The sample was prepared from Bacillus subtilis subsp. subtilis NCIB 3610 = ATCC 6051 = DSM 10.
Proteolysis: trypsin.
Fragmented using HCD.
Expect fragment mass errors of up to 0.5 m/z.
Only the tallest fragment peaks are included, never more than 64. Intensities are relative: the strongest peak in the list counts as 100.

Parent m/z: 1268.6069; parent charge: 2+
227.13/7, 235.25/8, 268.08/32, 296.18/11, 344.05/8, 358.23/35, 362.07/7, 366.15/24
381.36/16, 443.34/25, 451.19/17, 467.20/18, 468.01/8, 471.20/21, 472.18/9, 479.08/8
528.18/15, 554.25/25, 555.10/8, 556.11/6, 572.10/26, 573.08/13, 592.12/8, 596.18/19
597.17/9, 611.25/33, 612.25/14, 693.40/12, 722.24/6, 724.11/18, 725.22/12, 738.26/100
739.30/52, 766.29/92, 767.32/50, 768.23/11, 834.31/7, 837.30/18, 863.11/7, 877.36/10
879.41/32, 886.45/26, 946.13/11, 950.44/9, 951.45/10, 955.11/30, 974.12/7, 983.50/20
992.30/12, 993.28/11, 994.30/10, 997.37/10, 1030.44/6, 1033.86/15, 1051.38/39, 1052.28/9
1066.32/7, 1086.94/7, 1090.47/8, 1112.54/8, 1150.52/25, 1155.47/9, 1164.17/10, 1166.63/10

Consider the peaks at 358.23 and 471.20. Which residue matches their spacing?
The difference is 112.97, which corresponds to leucine or isoleucine (L/I), residue mass 113.08.

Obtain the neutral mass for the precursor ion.
2535.199 Da, i.e. (m/z − 1.00728) × 2.

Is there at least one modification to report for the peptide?
Yes. To be listed: cyclisation to pyroglutamate on the N-terminus.

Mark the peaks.
467.20 (y3 +YER) | 596.18 (y4 +E) | 724.11 (y5 +Q) | 837.30 (y6 +L) | 950.44 (y7 +L) | 1051.38 (y8 +T) | 358.23 (b3 +(pyro)-QVF) | 471.20 (b4 +L) | 572.10 (b5 +T) | 766.29 (b7 +GH) | 863.11 (b8 +P) | 992.30 (b9 +E) | 1155.47 (b10 +Y) | 554.25 (b5-H2O) | 611.25 (b6-H2O) | 738.26 (a7) | 573.08 (b5 13C) | 597.17 (y4 13C) | 767.32 (b7 13C) | 1052.28 (y8 13C)

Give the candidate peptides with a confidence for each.
1. (pyro)-QVFLTGHPEYDTNTLLQEYER | 99%